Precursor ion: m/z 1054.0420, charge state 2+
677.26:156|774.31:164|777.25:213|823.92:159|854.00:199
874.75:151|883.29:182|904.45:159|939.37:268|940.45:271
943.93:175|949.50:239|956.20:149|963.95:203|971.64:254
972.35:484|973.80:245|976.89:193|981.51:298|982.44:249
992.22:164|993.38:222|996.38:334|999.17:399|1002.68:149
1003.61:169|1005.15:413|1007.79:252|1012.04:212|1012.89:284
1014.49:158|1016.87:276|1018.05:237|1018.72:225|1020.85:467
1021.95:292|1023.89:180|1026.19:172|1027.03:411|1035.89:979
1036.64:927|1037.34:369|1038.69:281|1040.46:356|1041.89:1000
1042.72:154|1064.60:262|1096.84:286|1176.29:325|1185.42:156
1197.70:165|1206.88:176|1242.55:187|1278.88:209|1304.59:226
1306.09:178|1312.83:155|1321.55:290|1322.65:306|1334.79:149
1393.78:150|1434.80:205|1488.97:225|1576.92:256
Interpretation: SGSEGIAAINTIMSVMGIDLK
Est. probability: 65%
Could also be: anything else (35%)
Neutral mass: 2106.069 Da
Peak assignments:
y9: 993.38
y12: 1321.55
y13: 1434.80
y15: 1576.92

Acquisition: Digestion was done with trypsin. Frag. method: CID. MS2 resolution: low (0.5 m/z tolerance).